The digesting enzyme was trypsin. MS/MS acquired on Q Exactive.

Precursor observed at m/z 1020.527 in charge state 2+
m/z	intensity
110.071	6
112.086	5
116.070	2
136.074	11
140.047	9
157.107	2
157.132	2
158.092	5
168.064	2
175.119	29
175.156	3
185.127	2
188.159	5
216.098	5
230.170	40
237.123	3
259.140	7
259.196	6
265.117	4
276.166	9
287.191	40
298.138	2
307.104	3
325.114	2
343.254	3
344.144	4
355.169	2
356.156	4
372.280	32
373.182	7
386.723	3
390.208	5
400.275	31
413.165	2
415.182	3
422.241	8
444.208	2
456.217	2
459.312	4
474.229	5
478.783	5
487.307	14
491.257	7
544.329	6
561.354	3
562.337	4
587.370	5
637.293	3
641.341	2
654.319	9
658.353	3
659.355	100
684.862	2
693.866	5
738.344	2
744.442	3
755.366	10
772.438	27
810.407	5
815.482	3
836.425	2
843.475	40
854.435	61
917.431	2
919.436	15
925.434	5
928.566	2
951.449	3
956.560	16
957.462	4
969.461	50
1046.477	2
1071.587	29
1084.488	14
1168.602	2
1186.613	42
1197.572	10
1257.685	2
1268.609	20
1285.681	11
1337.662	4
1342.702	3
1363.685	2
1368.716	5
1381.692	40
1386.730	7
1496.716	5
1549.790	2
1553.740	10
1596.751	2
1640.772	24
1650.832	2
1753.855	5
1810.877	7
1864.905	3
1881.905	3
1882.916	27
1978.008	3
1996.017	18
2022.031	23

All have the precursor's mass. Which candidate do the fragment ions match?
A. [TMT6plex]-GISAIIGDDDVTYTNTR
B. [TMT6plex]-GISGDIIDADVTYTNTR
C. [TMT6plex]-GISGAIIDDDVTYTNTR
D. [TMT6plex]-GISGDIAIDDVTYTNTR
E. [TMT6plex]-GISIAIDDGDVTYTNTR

[TMT6plex]-GISGDIAIDDVTYTNTR, listed as D. The b and y ions that match come to 22 for A, 26 for B, 24 for C, 30 for D and 20 for E.

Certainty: firm
Matched peaks: imm R-NH3 at 112.086, imm Y at 136.074, y1-H2O at 157.107, int IA-CO at 157.132, y1-NH3 at 158.092, y1 at 175.119, int IA at 185.127, int TN at 216.098, whole tag at 230.170, int TY-CO at 237.123, y2-NH3 at 259.140, a1 at 259.196, int TY at 265.117, y2 at 276.166, b1 at 287.191, int IDD at 344.144, a2 at 372.280, y3-NH3 at 373.182, y3 at 390.208, b2 at 400.275, int AIDD at 415.182, a3 at 459.312, y4-NH3 at 474.229, b3 at 487.307, y4 at 491.257, b4 at 544.329, y5-NH3 at 637.293, b5-H2O at 641.341, y5 at 654.319, b5 at 659.355, y6-NH3 at 738.344, a6 at 744.442, y6 at 755.366, b6 at 772.438, a7 at 815.482, y7-H2O at 836.425, b7 at 843.475, y7 at 854.435, a8 at 928.566, y8-H2O at 951.449, b8 at 956.560, y8 at 969.461, b9 at 1071.587, y9 at 1084.488, b10-H2O at 1168.602, b10 at 1186.613, y10 at 1197.572, a11 at 1257.685, y11 at 1268.609, b11 at 1285.681, y12-H2O at 1363.685, b12-H2O at 1368.716, y12 at 1381.692, b12 at 1386.730, y13 at 1496.716, b13 at 1549.790, y14 at 1553.740, y15 at 1640.772, b14 at 1650.832, y16 at 1753.855